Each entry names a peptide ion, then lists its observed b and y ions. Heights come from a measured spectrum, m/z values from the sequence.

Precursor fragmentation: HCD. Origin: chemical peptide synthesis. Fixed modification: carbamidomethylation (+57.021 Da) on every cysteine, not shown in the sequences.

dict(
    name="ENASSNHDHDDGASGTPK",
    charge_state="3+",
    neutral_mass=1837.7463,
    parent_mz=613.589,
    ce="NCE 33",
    peak_list=[(147.11,1510,"y1"),(244.09,2275,"b2"),(244.17,9999,"y2"),(315.13,724,"b3"),(345.21,363,"y3"),(402.23,460,"y4"),(489.27,613,"y5"),(492.72,446,"y10^2+"),(496.69,274,"b9^2+"),(550.24,305,"y11^2+"),(554.21,492,"b10^2+"),(560.30,351,"y6"),(617.33,2025,"y7"),(618.77,1666,"y12^2+"),(675.79,1598,"y13^2+"),(719.30,3650,"y14^2+"),(732.35,2112,"y8"),(740.30,201,"b7"),(762.82,4760,"y15^2+"),(798.34,4670,"y16^2+"),(847.38,1760,"y9"),(855.36,630,"y17^2+"),(984.44,773,"y10"),(1099.47,722,"y11")]
)

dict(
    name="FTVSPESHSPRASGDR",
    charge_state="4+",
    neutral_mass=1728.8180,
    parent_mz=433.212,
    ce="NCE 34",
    peak_list=[(175.12,7641,"y1"),(249.12,2922,"b2"),(357.18,596,"y10^3+"),(379.70,1638,"y7^2+"),(400.19,805,"y11^3+"),(423.21,3728,"y8^2+"),(432.54,7978,"y12^3+"),(435.22,547,"b4"),(461.55,2171,"y13^3+"),(461.89,1313,"b13^3+"),(491.74,3423,"y9^2+"),(535.25,9999,"b10^2+"),(535.26,9999,"y10^2+"),(599.78,8920,"y11^2+"),(648.31,9364,"y12^2+"),(648.82,5165,"b12^2+"),(661.32,551,"b6"),(661.34,551,"y6"),(691.82,6816,"y13^2+"),(692.34,4604,"b13^2+"),(741.36,1432,"y14^2+"),(778.36,4299,"b15^2+")]
)

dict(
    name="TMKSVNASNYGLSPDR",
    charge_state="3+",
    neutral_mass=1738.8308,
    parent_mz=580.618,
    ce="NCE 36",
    peak_list=[(175.12,4191,"y1"),(233.10,320,"b2"),(387.20,3269,"y3"),(448.22,381,"b4"),(474.23,6342,"y4"),(587.31,3132,"y5"),(644.34,9999,"y6"),(661.33,377,"b6"),(732.37,577,"b7"),(807.40,2922,"y7"),(921.44,1565,"y8"),(933.45,1488,"b9")]
)

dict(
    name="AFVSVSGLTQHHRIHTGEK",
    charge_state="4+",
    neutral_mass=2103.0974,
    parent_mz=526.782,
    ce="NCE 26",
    peak_list=[(147.11,875,"y1"),(219.11,4545,"b2"),(276.16,306,"y2"),(318.18,616,"b3"),(405.21,298,"b4"),(434.22,345,"y4"),(486.26,271,"y12^3+"),(489.27,343,"y8^2+"),(505.27,501,"y13^3+"),(534.28,4135,"y14^3+"),(557.80,697,"y9^2+"),(567.30,3181,"y15^3+"),(596.32,9604,"y16^3+"),(621.83,278,"y10^2+"),(629.34,9999,"y17^3+"),(672.35,1598,"y11^2+"),(678.36,434,"y18^3+"),(684.37,246,"y6"),(728.89,592,"y12^2+"),(757.40,2004,"y13^2+"),(800.92,8290,"y14^2+"),(850.45,2003,"y15^2+"),(893.97,1824,"y16^2+")]
)

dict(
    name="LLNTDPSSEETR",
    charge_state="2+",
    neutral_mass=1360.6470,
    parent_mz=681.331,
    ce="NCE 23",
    peak_list=[(175.12,111,"y1"),(227.18,2590,"b2"),(276.17,343,"y2"),(341.22,1539,"b3"),(403.19,266,"y7^2+"),(405.21,243,"y3"),(442.27,923,"b4"),(460.70,231,"y8^2+"),(534.25,198,"y4"),(557.29,4387,"b5"),(568.25,2492,"y10^2+"),(621.28,304,"y5"),(624.79,1038,"y11^2+"),(708.32,273,"y6"),(805.37,9999,"y7"),(920.40,2447,"y8"),(1021.44,1714,"y9"),(1135.49,3213,"y10"),(1248.57,159,"y11")]
)

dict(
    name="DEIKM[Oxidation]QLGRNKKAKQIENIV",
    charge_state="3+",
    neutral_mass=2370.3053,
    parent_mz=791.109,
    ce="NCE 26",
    peak_list=[(118.09,2450,"y1"),(231.17,3294,"y2"),(245.08,5775,"b2"),(358.16,2901,"b3"),(665.35,6251,"b11^2+"),(729.40,3586,"b12^2+"),(943.54,5210,"y16^2+"),(949.54,7261,"b16^2+"),(1014.06,7620,"b17^2+"),(1042.63,4855,"y9"),(1071.08,9999,"b18^2+")]
)

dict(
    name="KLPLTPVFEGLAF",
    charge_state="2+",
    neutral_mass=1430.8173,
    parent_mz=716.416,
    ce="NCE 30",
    peak_list=[(166.09,5317,"y1"),(237.12,7441,"y2"),(242.19,1201,"b2"),(350.21,130,"y3"),(375.25,105,"b7^2+"),(407.23,172,"y4"),(448.78,359,"b8^2+"),(452.32,784,"b4"),(513.31,1236,"b9^2+"),(536.27,194,"y5"),(541.82,4494,"b10^2+"),(553.37,2610,"b5"),(598.36,2149,"b11^2+"),(633.88,1163,"b12^2+"),(683.34,357,"y6"),(749.49,1903,"b7"),(879.46,1398,"y8"),(896.56,1261,"b8"),(980.51,215,"y9"),(1025.60,1797,"b9"),(1082.62,9999,"b10"),(1190.65,539,"y11"),(1195.71,4243,"b11"),(1266.75,1052,"b12")]
)

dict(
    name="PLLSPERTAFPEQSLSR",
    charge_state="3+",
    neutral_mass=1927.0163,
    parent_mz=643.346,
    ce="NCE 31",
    peak_list=[(175.12,1715,"y1"),(211.14,5566,"b2"),(324.23,1133,"b3"),(408.71,1051,"y7^2+"),(411.26,400,"b4"),(462.27,366,"y4"),(482.25,341,"y8^2+"),(483.27,482,"b9^2+"),(590.33,838,"y5"),(646.34,597,"y11^2+"),(710.86,430,"y12^2+"),(719.37,668,"y6"),(759.39,4314,"y13^2+"),(802.90,5214,"y14^2+"),(816.42,1525,"y7"),(859.45,9999,"y15^2+"),(915.99,3693,"y16^2+"),(963.49,392,"y8"),(1112.61,445,"b10")]
)

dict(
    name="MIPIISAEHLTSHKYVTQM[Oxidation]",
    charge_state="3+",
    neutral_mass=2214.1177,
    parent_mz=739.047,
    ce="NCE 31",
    peak_list=[(166.05,2040,"y1"),(245.13,2264,"b2"),(294.11,1146,"y2"),(395.16,1959,"y3"),(494.23,261,"y4"),(612.31,253,"y10^2+"),(657.29,316,"y5"),(680.84,1069,"y11^2+"),(780.88,935,"y13^2+"),(824.39,4038,"y14^2+"),(880.94,9999,"y15^2+"),(922.45,345,"y7"),(937.48,1883,"y16^2+"),(986.00,9242,"y17^2+"),(1110.52,837,"y9")]
)